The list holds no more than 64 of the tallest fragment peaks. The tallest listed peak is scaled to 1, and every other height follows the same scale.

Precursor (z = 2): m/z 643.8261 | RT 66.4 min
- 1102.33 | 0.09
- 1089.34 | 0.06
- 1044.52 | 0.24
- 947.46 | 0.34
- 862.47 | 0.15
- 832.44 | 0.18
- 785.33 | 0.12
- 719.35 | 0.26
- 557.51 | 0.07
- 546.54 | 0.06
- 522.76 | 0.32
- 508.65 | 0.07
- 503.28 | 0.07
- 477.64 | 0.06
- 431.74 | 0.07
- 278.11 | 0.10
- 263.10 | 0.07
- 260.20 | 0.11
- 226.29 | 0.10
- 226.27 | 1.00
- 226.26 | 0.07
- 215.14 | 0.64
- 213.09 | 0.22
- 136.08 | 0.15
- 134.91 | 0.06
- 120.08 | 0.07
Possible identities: {"EIPDISENEIK": 0.99}
PTMs: none | Calculated mass: 1285.6402 Da | Error: -2.0 ppm | Intensity explained: 50% | Cleavages seen: 6 of 10 | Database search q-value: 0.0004 | Organism: Chlamydomonas reinhardtii | Residues the ladder does not order: E1-I2, S6-E7, N8-E9, I10-K11
Peak assignments:
260.20  y2
503.28  y4
719.35  y6
832.44  y7
947.46  y8
1044.52  y9
522.76  y9^2+
215.14  a2
213.09  internal PD

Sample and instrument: The study's record names Synechocystis sp. PCC 6803 and Chlamydomonas reinhardtii. Conditions of this sample: extract: co-immunoprecipitation eluate, in-gel trypsin digest. For digestion, trypsin was used. Fragmentation method: HCD.